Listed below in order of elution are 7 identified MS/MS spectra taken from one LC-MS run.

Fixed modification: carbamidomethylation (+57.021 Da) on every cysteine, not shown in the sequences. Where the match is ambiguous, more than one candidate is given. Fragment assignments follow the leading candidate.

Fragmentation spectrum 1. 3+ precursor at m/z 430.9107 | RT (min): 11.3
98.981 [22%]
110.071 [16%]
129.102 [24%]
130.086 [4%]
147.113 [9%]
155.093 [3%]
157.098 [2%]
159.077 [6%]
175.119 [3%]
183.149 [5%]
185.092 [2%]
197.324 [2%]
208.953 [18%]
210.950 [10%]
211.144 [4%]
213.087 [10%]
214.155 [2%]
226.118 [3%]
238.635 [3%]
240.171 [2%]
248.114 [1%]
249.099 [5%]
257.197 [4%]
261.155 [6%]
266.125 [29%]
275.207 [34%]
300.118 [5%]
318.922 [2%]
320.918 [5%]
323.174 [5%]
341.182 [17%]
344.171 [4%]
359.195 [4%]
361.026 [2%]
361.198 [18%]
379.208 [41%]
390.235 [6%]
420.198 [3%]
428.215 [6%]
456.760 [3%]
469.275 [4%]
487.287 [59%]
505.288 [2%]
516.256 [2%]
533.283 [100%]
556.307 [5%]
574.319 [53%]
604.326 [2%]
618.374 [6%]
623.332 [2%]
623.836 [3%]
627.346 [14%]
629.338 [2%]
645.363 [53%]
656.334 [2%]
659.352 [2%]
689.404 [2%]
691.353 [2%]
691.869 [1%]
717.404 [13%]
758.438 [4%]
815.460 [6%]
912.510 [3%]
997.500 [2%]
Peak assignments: y1+ +K at 147.113, y2+ +K at 275.207, y3+ +D at 390.235, y4+ +P at 487.287, y5+ +S at 574.319, y7+ +LA at 758.438, y8+ +G at 815.460, y9+ +P at 912.510, y9++ at 456.760, b2+ +HQ at 266.125, b3+ +L at 379.208, b4++ +P at 238.635, b5+ +G at 533.283, b7+ +LA at 717.404, y1-H2O+ at 129.102, y1-NH3+ at 130.086, y2-H2O+ at 257.197, y4-H2O+ at 469.275, y5-H2O+ at 556.307, y6-H2O+ at 627.346, b2-H2O+ at 248.114, b2-NH3+ at 249.099, b3-H2O+ at 361.198, b5-NH3+ at 516.256, b6-NH3+ at 629.338, a5+ at 505.288, a7+ at 689.404, internal-SP-CO at 157.098, internal-AS at 159.077, internal-LP-CO at 183.149, internal-SP at 185.092, internal-LP at 211.144, internal-PD at 213.087, internal-SPD at 300.118, internal-PDK at 341.182, internal-SPDK at 428.215, immonium H at 110.071
Potential peptides: {"HQLPGLASPDKK": 0.99}
Monoisotopic mass: 1289.7092 Da
Organism: Sordaria macrospora

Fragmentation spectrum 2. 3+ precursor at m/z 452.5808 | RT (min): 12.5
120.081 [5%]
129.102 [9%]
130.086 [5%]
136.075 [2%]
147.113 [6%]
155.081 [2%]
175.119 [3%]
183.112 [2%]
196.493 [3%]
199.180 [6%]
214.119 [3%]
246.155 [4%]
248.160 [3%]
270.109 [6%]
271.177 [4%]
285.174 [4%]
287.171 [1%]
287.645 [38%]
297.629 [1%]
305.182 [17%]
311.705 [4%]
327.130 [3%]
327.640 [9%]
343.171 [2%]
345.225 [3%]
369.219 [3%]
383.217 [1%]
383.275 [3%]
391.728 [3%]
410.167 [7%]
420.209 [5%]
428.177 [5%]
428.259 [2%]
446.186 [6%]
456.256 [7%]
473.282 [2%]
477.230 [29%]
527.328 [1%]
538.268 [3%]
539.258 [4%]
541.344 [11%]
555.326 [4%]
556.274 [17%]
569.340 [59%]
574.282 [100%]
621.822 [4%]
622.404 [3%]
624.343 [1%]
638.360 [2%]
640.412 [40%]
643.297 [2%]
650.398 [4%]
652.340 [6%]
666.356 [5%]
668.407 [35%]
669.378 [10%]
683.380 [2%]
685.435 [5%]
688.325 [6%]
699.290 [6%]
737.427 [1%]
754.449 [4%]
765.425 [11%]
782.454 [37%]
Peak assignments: y1+ +K at 147.113, y2+ +T at 248.160, y3+ +G at 305.182, y4+ +D at 420.209, y5+ +G at 477.230, y6+ +P at 574.282, y6++ at 287.645, y7+ +N at 688.325, y12++ at 621.822, b3+ +LLR at 383.275, b5+ +GE at 569.340, b5++ at 285.174, b6+ +V at 668.407, b7+ +N at 782.454, b7++ at 391.728, y1-H2O+ at 129.102, y1-NH3+ at 130.086, y3-H2O+ at 287.171, y6-H2O+ at 556.274, b6-H2O+ at 650.398, b7-NH3+ at 765.425, b7-NH3++ at 383.217, a2+ at 199.180, a5+ at 541.344, a6+ at 640.412, internal-PG at 155.081, internal-VN at 214.119, internal-PGD at 270.109, internal-PGDG at 327.130, internal-RGE at 343.171, internal-PGDGT at 428.177, internal-LRGE at 456.256
Potential peptides: {"LLRGEVNPGDGTK": 0.99}
Monoisotopic mass: 1354.7205 Da
Organism: Sordaria macrospora

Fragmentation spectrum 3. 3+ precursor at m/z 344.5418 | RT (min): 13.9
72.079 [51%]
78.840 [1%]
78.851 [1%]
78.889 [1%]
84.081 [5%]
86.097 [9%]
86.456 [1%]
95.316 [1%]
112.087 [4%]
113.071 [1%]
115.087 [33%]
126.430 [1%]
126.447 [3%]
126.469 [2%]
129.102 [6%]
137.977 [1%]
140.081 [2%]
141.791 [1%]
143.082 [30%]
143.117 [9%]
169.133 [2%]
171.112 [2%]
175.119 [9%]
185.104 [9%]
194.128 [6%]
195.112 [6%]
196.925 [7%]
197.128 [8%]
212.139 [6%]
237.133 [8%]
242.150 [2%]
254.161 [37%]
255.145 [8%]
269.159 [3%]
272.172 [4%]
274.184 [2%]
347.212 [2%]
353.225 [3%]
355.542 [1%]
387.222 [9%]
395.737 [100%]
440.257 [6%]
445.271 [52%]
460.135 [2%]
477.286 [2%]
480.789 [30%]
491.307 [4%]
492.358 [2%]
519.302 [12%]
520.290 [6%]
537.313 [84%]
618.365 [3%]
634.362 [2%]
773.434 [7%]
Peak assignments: y1+ +R at 175.119, y2+ +P at 272.172, y4+ +PA at 440.257, y5+ +P at 537.313, y5++ at 269.159, y6++ +R at 347.212, y7++ +P at 395.737, y8++ +V at 445.271, y9++ +A at 480.789, b2+ +AA at 143.082, b3+ +V at 242.150, y2-H2O+ at 254.161, y2-NH3+ at 255.145, y5-NH3+ at 520.290, y7-NH3+ at 773.434, y7-NH3++ at 387.222, b5-H2O+ at 477.286, a2+ at 115.087, internal-AV-CO at 143.117, internal-VP-CO at 169.133, internal-AV at 171.112, internal-PP at 195.112, internal-VP at 197.128, internal-PRPPA at 519.302, immonium V at 72.079, immonium R-NH3 at 112.087
Potential peptides: {"AAVPRPPAPR": 0.99}
Monoisotopic mass: 1030.6036 Da
Organism: Sordaria macrospora

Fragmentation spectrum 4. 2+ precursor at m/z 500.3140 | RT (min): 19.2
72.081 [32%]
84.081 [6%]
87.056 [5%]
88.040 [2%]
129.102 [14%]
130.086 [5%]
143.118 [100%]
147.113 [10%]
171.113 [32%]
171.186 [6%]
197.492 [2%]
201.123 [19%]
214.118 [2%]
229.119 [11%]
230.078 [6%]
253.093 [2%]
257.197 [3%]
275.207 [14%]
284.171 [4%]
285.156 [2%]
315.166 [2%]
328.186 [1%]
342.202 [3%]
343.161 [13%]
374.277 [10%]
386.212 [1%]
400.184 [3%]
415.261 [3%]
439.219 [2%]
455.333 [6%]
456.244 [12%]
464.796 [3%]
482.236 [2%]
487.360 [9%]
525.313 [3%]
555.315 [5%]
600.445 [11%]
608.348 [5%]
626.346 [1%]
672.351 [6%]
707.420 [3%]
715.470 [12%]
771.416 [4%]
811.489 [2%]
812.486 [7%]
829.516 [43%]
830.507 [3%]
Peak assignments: y1+ +K at 147.113, y2+ +K at 275.207, y3+ +V at 374.277, y4+ +L at 487.360, y5+ +L at 600.445, y6+ +D at 715.470, y7+ +N at 829.516, y7++ at 415.261, y8++ +V at 464.796, b2+ +AV at 171.113, b3+ +N at 285.156, b4+ +D at 400.184, b6+ +LL at 626.346, y1-H2O+ at 129.102, y1-NH3+ at 130.086, y2-H2O+ at 257.197, y7-NH3+ at 812.486, b6-H2O+ at 608.348, a2+ at 143.118, internal-VN at 214.118, internal-ND at 230.078, internal-DLL at 342.202, internal-NDL at 343.161, internal-NDLL at 456.244, immonium V at 72.081, immonium K-NH3 at 84.081, immonium N at 87.056, immonium D at 88.040
Potential peptides: {"AVNDLLVKK": 0.99}
Monoisotopic mass: 998.6124 Da
Organism: Sordaria macrospora
Likely co-fragmented peptide: DLVM(+15.99)LQHK (2+), giving b2+ at 229.119, y2+ at 284.171, b3+ at 328.186, y4+ at 525.313, y5+ at 672.351, y6+ at 771.416

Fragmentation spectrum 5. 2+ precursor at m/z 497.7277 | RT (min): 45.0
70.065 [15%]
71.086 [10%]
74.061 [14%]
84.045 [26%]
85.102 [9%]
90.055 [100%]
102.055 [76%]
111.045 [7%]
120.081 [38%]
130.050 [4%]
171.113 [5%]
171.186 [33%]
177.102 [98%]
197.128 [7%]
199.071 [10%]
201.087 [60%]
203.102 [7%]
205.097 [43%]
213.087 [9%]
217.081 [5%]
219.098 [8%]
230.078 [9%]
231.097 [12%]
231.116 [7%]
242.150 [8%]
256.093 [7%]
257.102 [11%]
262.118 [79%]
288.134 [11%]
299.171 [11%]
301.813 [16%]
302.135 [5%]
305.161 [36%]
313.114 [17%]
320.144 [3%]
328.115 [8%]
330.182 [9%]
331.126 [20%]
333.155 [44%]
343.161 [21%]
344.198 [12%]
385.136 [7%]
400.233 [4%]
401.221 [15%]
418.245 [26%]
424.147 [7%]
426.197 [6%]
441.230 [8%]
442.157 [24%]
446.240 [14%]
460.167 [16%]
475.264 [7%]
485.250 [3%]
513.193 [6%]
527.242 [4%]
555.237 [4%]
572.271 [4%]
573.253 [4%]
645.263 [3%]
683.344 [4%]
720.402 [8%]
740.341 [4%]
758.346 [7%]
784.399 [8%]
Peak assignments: y1+ +A at 90.055, y2+ +E at 219.098, y3+ +T at 320.144, b2+ +GF at 205.097, b3+ +G at 262.118, b4+ +A at 333.155, b5+ +L at 446.240, y2-H2O+ at 201.087, y3-H2O+ at 302.135, b6-H2O+ at 485.250, b9-H2O+ at 758.346, a2+ at 177.102, a4+ at 305.161, a5+ at 418.245, internal-LG at 171.113, internal-DT-H2O at 199.071, internal-TE-CO at 203.102, internal-TE-H2O at 213.087, internal-DT at 217.081, internal-GGD at 230.078, internal-TE at 231.097, internal-GAL at 242.150, internal-GALG at 299.171, internal-GGDT at 331.126, internal-LGGD at 343.161, immonium T at 74.061, immonium E-H2O at 84.045, immonium E at 102.055, immonium F at 120.081
Potential peptides: {"GFGALGGDTEA": 0.99}
Monoisotopic mass: 993.4403 Da
Organism: Sordaria macrospora

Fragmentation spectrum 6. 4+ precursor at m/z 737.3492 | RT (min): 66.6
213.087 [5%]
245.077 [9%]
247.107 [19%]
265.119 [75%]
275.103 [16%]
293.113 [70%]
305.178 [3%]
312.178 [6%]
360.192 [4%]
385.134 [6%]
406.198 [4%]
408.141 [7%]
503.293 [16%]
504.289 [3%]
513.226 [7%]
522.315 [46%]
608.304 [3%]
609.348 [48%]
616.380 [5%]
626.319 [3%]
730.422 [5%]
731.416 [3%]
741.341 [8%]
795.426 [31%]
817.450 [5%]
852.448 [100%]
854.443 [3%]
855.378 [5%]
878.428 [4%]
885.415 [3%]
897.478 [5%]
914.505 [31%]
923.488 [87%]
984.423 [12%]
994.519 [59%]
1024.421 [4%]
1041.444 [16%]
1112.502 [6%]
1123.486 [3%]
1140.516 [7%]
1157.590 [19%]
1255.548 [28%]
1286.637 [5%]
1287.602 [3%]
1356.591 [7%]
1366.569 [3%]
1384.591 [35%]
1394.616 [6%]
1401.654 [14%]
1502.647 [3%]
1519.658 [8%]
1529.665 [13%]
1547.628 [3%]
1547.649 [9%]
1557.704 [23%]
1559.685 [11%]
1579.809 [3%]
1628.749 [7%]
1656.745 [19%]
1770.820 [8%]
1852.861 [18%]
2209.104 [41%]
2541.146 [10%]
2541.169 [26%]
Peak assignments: y2+ +HR at 312.178, y4+ +PL at 522.315, y5+ +S at 609.348, y5++ at 305.178, y6+ +W at 795.426, y7+ +G at 852.448, y8+ +A at 923.488, y9+ +A at 994.519, y10+ +Y at 1157.590, y11+ +E at 1286.637, y12+ +D at 1401.654, y23+ at 2541.169, y24+++ +I at 885.415, b2+ +EY at 293.113, b3+ +I at 406.198, b2-H2O+ at 275.103, a2+ at 265.119, internal-PD at 213.087, internal-DE at 245.077, internal-PDGD at 385.134, internal-DEY at 408.141, internal-PDGDKL at 626.319
Potential peptides: {"EYIPDGDKLDNEGVDEYAAGWSPLHR": 0.90}
Monoisotopic mass: 2945.3468 Da

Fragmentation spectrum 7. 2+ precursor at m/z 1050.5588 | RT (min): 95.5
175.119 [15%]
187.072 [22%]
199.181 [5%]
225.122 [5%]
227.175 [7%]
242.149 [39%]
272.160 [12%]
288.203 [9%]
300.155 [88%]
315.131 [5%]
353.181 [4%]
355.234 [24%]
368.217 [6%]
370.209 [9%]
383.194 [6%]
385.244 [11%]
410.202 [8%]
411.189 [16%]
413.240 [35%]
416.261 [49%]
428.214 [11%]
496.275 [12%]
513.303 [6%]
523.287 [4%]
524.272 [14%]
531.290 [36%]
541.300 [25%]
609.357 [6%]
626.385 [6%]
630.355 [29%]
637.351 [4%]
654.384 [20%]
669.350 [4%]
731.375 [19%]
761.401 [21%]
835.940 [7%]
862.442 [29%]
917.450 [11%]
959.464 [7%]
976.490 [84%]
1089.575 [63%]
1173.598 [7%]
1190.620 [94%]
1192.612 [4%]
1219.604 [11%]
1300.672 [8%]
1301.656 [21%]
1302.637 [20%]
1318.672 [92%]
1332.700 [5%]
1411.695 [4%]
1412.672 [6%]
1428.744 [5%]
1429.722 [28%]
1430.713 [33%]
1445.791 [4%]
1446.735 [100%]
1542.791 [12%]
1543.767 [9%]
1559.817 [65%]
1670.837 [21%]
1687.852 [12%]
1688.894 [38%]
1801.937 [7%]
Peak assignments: y1+ +R at 175.119, y2+ +L at 288.203, y3+ +Q at 416.261, y4+ +D at 531.290, y5+ +V at 630.355, y6+ +M at 761.401, y7+ +T at 862.442, y8+ +N at 976.490, y9+ +I at 1089.575, y10+ +T at 1190.620, y11+ +Q at 1318.672, y12+ +Q at 1446.735, y13+ +L at 1559.817, b2+ +GE at 187.072, b3+ +I at 300.155, b4+ +L at 413.240, b5+ +Q at 541.300, b6+ +L at 654.384, y8-NH3+ at 959.464, y10-NH3+ at 1173.598, y11-H2O+ at 1300.672, y11-NH3+ at 1301.656, y12-H2O+ at 1428.744, y12-NH3+ at 1429.722, y13-NH3+ at 1542.791, y14-NH3+ at 1670.837, y14-NH3++ at 835.940, b5-H2O+ at 523.287, b5-NH3+ at 524.272, b6-NH3+ at 637.351, a3+ at 272.160, a4+ at 385.244, a5+ at 513.303, a6+ at 626.385, internal-IL-CO at 199.181, internal-IL at 227.175, internal-LQ at 242.149, internal-ILQ at 355.234, internal-QLQ at 370.209
Potential peptides: {"GEILQLQQTINTMVDQLR": 0.99}
Monoisotopic mass: 2099.1045 Da

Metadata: This sample is of Sordaria macrospora origin. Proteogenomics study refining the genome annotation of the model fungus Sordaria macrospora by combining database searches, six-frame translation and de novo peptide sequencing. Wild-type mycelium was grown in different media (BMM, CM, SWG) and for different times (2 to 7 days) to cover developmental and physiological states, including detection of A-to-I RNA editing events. Proteolysis: trypsin.